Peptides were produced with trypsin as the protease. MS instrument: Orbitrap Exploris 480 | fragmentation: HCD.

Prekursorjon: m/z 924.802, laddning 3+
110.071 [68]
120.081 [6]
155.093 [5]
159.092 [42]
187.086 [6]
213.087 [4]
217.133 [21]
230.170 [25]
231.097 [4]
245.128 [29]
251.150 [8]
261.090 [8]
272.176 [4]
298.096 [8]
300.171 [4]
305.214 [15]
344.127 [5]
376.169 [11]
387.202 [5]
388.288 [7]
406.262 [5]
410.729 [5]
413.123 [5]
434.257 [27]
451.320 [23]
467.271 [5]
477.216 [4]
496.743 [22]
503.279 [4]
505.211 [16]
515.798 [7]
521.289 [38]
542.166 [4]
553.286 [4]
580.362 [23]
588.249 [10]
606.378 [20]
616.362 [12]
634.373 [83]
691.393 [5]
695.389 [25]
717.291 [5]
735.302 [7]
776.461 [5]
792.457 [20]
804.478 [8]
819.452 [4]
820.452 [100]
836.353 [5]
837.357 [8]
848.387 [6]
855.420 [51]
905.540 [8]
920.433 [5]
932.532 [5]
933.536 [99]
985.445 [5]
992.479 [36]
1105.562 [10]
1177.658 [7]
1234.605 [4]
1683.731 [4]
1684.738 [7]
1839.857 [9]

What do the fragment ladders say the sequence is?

Precursor (3+) at m/z 924.802: neutral mass 2771.384 Da.

y series, C-terminal end first, starting from the mass of water plus a proton (19.018):
y1 451.320: +432.302 = K(+304.21)
y2 580.362: +129.042 = E
y3 695.389: +115.027 = D
y4 855.420: +160.031 = C(+57.02)
y5 992.479: +137.059 = H
y6 1105.562: +113.083 = L/I
y7 1234.605: +129.043 = E
y 1839.857: +605.252 = a gap, left open
From the end of the y ladder to the whole peptide (MH+): 932.53 = a gap, left open

b-ion ladder, read starting at the N-terminus, from a single proton (1.007):
b1 434.257: +433.250 = E with the terminal +304.21
b2 521.289: +87.032 = S
b3 634.373: +113.084 = L/I
b4 820.452: +186.079 = W
b5 933.536: +113.084 = L/I
b7 1177.658: +244.122 = a gap (could be F + P, or L/I + M, in either order)

Between the cleavages of b 1177.658 and y 1234.605, by the precursor mass: 361.14 = a gap, left open

Together the steps give [TMTpro]-ESLWL<gap 244.122><gap 361.14>ELHC[Carbamidomethyl]DEK[TMTpro], with each open stretch written as its mass. Mass does not tell L from I, so L stands for either.

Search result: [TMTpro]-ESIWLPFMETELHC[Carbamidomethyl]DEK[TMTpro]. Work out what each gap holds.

244.122 Da is PF, whose residues add up to 244.121.
361.14 Da is MET, whose residues add up to 361.131.
Calculated mass 2771.380 Da; observed 2771.384 Da.

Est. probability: 0.99
Assignments:
451.320,y1
580.362,y2
695.389,y3
855.420,y4
992.479,y5
496.743,y5++
1105.562,y6
553.286,y6++
1234.605,y7
1839.857,y12
920.433,y12++
434.257,b1
521.289,b2
634.373,b3
820.452,b4
933.536,b5
1177.658,b7
503.279,b2-H2O
616.362,b3-H2O
406.262,a1
606.378,a3
792.457,a4
905.540,a5
213.087,internal ET-H2O
217.133,internal PF-CO
231.097,internal ET
245.128,internal PF
251.150,internal LH
261.090,internal ME
272.176,internal IW-CO
298.096,internal HC[Carbamidomethyl]
300.171,internal IW
376.169,internal PFM
387.202,internal SIW
413.123,internal HC[Carbamidomethyl]D
505.211,internal PFME
542.166,internal HC[Carbamidomethyl]DE
735.302,internal PFMETE
110.071,Imm-H
120.081,Imm-F
159.092,Imm-W
305.214,whole tag